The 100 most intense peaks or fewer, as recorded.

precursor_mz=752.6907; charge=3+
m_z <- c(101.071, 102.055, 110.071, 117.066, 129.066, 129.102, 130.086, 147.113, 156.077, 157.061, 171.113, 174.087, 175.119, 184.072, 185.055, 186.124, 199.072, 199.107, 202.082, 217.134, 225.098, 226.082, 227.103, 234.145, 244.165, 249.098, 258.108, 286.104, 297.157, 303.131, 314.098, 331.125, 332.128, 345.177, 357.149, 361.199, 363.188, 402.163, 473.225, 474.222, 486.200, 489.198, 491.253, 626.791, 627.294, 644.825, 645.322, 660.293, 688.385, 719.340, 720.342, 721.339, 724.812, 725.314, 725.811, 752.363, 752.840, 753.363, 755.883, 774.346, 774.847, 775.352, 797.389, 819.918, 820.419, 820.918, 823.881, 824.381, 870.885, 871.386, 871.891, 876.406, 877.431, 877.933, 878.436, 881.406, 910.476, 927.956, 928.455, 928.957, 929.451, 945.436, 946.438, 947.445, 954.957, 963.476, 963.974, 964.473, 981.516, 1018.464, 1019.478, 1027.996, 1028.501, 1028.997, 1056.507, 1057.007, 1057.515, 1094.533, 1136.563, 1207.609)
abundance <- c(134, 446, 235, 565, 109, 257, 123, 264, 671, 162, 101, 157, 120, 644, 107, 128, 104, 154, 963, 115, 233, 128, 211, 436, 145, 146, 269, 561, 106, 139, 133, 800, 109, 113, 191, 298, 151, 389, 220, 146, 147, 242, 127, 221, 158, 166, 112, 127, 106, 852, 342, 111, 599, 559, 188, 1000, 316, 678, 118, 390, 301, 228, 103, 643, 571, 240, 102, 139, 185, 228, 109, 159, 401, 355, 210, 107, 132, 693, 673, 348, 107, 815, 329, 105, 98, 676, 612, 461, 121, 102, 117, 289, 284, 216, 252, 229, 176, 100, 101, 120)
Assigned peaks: 147.11 y1 +K; 234.15 y2 +S; 363.19 y3 +E; 719.34 y6 +PMQ; 945.44 y8 +PE; 473.23 y8(2+); 755.88 y13(2+); 819.92 y15(2+) +GA; 877.43 y16(2+) +D; 927.96 y17(2+) +T; 963.48 y18(2+) +A; 1028.00 y19(2+) +E; 1056.51 y20(2+) +G; 202.08 b2 +[Carbamidomethyl]-SG; 331.13 b3 +E; 402.16 b4 +A; 129.10 y1-18; 130.09 y1-17; 345.18 y3-18; 474.22 y4-17; 954.96 y18-17(2+); 1019.48 y19-17(2+); 184.07 b2-18; 117.07 a1; 174.09 a2; 303.13 a3; 129.07 int. GA; 199.11 int. PE-28; 227.10 int. PE; 258.11 int. QE; 297.16 int. PQA; 486.20 int. EPMQ; 101.07 imm. Q; 102.06 imm. E; 332.13 b3 iso1; 720.34 y6 iso1; 721.34 y6 iso2; 820.42 y15(2+) iso1; 820.92 y15(2+) iso2; 877.93 y16(2+) iso1; 878.44 y16(2+) iso2; 928.46 y17(2+) iso1; 928.96 y17(2+) iso2; 929.45 y17(2+) iso3; 946.44 y8 iso1; 947.45 y8 iso2; 963.97 y18(2+) iso1; 964.47 y18(2+) iso2; 1028.50 y19(2+) iso1; 1029.00 y19(2+) iso2; 1057.01 y20(2+) iso1; 1057.52 y20(2+) iso2
Peptide: [Carbamidomethyl]-SGEATDGARPQALPEPMQESK
Estimated confidence: 90%
Also possible: none in contention
Calculated mass: 2255.0488 Da
Backbone bonds with an ion: 12 of 20
Taxon: Homo sapiens
Measured neutral mass: 2255.050 Da

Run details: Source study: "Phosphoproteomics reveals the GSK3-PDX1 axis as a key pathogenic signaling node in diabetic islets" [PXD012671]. Organisms in this study: Homo sapiens and Mus musculus. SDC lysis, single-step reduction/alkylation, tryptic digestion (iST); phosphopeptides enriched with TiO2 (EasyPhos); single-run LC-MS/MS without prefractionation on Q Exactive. Recorded for this sample: material: pancreatic islets. Enzymatic digestion was performed using trypsin. Which instrument and fragmentation? Q Exactive and HCD.